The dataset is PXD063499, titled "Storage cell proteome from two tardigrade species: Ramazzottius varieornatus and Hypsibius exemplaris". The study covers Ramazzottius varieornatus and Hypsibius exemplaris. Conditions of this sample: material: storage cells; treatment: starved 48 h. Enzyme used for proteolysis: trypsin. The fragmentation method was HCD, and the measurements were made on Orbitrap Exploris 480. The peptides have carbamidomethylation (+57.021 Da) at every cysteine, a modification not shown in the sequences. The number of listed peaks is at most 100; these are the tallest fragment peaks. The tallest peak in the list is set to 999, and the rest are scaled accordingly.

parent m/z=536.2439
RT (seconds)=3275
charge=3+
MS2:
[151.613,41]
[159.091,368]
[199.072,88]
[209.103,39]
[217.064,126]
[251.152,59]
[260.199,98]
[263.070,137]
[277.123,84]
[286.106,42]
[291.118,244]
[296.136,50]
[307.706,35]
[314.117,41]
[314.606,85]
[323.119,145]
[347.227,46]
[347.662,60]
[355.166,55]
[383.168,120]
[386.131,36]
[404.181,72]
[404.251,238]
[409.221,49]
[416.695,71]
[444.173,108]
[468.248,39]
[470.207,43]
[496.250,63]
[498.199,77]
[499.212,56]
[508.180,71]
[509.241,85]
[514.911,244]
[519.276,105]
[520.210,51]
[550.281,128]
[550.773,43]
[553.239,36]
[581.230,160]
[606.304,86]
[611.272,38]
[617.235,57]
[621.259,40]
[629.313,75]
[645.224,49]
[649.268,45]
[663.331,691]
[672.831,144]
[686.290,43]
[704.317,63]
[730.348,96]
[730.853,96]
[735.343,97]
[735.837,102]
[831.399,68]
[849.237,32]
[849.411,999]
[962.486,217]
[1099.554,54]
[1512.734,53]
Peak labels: 260.199 is y2, 347.227 is y3, 404.251 is y4, 519.276 is y5, 606.304 is y6, 663.331 is y7, 849.411 is y8, 962.486 is y9, 1099.554 is y10, 550.281 is y10²⁺, 629.313 is y12²⁺, 672.831 is y13²⁺, 730.348 is y14²⁺, 263.070 is b2, 508.180 is b5, 645.224 is b6, 323.119 is b6²⁺, 831.399 is y8-H2O, 416.695 is y8-NH3²⁺, 199.072 is b2-CH4SO, 286.106 is b3-CH4SO, 444.173 is b5-CH4SO, 581.230 is b6-CH4SO, 314.117 is b6-H2O²⁺, 617.235 is a6, 514.911 is prec-CH4SO³⁺, 209.103 is internal AH, 251.152 is internal HI, 296.136 is internal SAH, 383.168 is internal SSAH, 409.221 is internal SAHI, 159.091 is Imm-W, 730.853 is y14²⁺ isotope
Match: M[Oxidation]DSSAHIWGSDGSLK
Reliability: 99%
Next best: none in contention
Modifications: oxidation on M1 | Monoisotopic mass: 1605.7093 Da | Matched intensity: 73% | Cleavages seen: 12 of 14 | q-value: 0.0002 | Source protein: Trans-1,2-dihydrobenzene-1,2-diol dehydrogenase (RvY_13095-1, A0A1D1VS36) | Residues: 235-249 | Order not fixed by the main ion series: S4-A5, L14-K15